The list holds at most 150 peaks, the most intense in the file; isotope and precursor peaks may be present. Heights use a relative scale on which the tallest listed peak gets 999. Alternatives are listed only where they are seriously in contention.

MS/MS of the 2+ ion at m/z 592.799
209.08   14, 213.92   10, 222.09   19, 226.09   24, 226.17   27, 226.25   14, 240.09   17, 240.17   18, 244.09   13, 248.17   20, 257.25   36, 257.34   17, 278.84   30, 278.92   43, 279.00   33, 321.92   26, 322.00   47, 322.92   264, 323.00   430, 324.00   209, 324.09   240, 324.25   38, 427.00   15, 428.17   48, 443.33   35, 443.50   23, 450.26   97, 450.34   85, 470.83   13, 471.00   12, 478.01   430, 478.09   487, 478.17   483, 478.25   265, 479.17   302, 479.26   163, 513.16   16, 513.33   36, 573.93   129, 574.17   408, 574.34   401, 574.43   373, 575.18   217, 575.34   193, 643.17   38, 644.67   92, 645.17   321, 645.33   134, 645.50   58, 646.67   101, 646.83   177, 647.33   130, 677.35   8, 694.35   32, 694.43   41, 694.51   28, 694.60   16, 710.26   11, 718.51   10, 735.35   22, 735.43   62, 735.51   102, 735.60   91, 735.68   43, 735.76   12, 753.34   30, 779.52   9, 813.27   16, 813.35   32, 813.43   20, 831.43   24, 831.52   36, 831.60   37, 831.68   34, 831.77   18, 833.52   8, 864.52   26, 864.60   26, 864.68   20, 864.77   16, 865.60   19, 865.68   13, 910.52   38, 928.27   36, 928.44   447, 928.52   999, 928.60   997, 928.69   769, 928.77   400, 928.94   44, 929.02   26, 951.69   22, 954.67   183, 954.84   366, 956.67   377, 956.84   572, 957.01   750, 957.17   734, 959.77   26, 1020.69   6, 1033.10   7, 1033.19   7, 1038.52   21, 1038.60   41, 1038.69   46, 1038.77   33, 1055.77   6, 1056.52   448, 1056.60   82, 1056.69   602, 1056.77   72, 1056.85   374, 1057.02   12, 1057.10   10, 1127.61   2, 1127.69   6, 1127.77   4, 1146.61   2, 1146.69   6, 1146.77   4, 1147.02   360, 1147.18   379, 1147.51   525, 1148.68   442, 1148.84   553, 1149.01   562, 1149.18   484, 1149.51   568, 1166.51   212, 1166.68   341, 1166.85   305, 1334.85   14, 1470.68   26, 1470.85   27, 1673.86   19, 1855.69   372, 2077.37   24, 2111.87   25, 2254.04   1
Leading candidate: KKPHEDESSK
Match probability: 90%
Calculated monoisotopic mass: 1183.5833 Da
Share of listed intensity explained: 9%
Bond coverage: 7 of 9
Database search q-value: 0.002
Residues whose order the peaks leave open: E5-D6, S9-K10
Interpreted peaks: 257.25 [b2], 450.26 [y4], 694.43 [y6], 735.51 [b6], 813.43 [y7-H2O], 831.60 [y7], 864.52 [b7], 910.52 [y8-H2O], 928.52 [y8], 951.69 [b8], 1056.69 [y9]

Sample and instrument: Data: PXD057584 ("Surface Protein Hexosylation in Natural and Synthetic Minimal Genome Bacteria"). The study covers Mycoplasmoides genitalium G37 and Mycoplasma mycoides subsp. capri str. GM12. Sample conditions: strain: JCVI-Syn3A; material: membrane-enriched cell fraction; genotype: synthetic minimal genome; medium: SP4 medium with 3 mg/mL maltose; time: stationary phase; extract: trypsin/Lys-C digest, C18 cleanup. Digestion protease: trypsin. The data come from LTQ Orbitrap Velos Pro. The fragment scans are low resolution (about ±0.5 m/z).